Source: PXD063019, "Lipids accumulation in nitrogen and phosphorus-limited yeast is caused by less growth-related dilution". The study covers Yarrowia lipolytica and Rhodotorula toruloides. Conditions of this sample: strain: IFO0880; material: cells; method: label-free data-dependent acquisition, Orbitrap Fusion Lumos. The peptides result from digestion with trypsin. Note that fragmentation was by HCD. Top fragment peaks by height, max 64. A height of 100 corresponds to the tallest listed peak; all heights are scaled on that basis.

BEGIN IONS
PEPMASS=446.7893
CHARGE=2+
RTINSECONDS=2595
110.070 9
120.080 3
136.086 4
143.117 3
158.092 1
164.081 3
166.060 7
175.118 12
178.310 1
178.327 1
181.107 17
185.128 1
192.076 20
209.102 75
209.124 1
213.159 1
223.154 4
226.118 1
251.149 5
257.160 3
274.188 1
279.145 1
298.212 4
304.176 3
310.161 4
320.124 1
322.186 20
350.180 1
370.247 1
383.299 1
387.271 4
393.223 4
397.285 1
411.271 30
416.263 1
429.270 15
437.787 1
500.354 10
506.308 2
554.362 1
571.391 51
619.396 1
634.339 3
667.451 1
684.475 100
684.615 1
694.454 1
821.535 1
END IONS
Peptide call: AHLALIVR
Est. probability: 75%
Other candidates: AHLAIIVR (20%)
These differ only by I and L, which have the same mass.
Precursor neutral mass: 891.564 Da
Interpreted peaks under the best match: 175.118 = y(1), 274.188 = y(2), 387.271 = y(3), 500.354 = y(4), 571.391 = y(5), 684.475 = y(6), 821.535 = y(7), 411.271 = y(7)^2, 209.102 = b(2), 322.186 = b(3), 393.223 = b(4), 506.308 = b(5), 619.396 = b(6), 158.092 = y(1)-17, 257.160 = y(2)-17, 370.247 = y(3)-17, 554.362 = y(5)-17, 667.451 = y(6)-17, 304.176 = b(3)-18, 181.107 = a(2), 437.787 = precursor-18^2, 185.128 = LA internal, 213.159 = IV internal, 223.154 = HL-28 internal, 251.149 = HL internal, 298.212 = LAL internal, 110.070 = immonium H